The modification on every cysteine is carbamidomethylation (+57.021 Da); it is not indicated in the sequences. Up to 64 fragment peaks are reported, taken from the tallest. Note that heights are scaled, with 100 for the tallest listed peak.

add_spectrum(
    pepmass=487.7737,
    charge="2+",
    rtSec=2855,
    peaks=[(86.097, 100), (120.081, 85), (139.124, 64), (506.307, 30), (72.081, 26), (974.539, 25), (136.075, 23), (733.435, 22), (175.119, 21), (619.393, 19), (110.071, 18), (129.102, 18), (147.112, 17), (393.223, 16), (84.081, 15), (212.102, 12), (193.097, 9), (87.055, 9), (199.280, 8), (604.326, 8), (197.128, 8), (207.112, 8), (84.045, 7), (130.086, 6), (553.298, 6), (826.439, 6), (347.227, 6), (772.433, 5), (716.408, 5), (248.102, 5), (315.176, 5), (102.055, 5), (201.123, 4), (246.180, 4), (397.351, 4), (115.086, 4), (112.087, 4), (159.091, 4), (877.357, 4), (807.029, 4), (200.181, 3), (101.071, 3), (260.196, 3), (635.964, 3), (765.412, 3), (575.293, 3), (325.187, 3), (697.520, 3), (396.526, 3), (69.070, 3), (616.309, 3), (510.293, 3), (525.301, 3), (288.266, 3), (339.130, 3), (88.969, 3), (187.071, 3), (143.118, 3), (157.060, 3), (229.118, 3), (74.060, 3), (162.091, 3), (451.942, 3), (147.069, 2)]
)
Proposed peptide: SGPNLIFAR
Confidence: firm
Runners-up: -
PTMs: none
Elemental formula: C44H71N13O12
Monoisotopic mass: 973.5345 Da
Bonds covered: 5 of 8
Source protein: BTB domain-containing protein (A0A5K4F8A7)
Observed mass: 973.533 Da
Order taken from the database: S1-P3, F7-A8
Assignments: 175.119 -> y1; 393.223 -> y3; 506.307 -> y4; 619.393 -> y5; 733.435 -> y6; 716.408 -> y6-NH3; 339.130 -> b4-NH3; 974.539 -> p; 212.102 -> PN internal; 325.187 -> PNL internal; 86.097 -> imm(L/I); 87.055 -> imm(N); 112.087 -> imm(R-NH3); 120.081 -> imm(F)

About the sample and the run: The sample comes from Schistosoma mansoni. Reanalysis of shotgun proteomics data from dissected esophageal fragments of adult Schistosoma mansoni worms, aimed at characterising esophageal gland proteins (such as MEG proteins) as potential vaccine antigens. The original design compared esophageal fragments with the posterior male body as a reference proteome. The proteins had been digested by trypsin. Spectra from Q Exactive HF.